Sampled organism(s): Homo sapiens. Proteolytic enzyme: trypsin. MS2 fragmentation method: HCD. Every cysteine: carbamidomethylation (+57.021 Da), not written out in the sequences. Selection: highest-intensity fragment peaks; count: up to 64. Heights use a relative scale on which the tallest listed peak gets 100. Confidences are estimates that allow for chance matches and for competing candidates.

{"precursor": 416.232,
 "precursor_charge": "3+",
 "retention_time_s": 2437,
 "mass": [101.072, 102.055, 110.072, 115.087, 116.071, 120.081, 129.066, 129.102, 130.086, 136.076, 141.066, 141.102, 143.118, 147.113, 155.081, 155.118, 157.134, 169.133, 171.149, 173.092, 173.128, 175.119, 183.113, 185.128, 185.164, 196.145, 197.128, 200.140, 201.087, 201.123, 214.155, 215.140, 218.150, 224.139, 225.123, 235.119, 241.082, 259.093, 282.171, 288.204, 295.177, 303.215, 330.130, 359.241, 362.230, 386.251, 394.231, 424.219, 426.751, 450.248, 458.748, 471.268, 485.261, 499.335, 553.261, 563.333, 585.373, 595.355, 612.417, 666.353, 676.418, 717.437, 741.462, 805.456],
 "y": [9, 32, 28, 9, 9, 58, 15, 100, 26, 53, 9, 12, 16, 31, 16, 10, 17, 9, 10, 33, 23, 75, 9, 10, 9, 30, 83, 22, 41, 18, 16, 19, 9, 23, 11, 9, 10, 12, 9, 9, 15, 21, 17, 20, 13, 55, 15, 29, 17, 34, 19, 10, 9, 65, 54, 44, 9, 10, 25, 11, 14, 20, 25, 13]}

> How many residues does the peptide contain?
Peptide length = 10 residues.

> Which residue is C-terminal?
The residue is arginine (R).

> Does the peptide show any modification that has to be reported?
Yes, this peptide has oxidation on M8.

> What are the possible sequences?
QLAEEILM[Oxidation]KR [firm, 99%]

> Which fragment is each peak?
a1	101.072
E immonium	102.055
y1	175.119
a2	214.155
b2-18	224.139
b2-17	225.123
y4(2+)	282.171
b3-18	295.177
y2	303.215
internal-AEE	330.130
y3-64	386.251
y6-18(2+)	394.231
b4-18	424.219
y3	450.248
y7-18(2+)	458.748
internal-EEIL	485.261
y4-64	499.335
b5-18	553.261
y4	563.333
y5-64	612.417
b6-18	666.353
y5	676.418
y6-64	741.462
y6	805.456

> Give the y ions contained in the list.
y1, y2, y3, y4, y5 and y6.

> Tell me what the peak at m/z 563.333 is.
Peak at m/z 563.333, assigned y4: the last 4 residues (LMKR), charge 1+.

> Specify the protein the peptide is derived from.
GRB2-related adapter protein-like (GRAPL, Q8TC17), residues 68 to 77 (not unique: other genes encoding it, 1).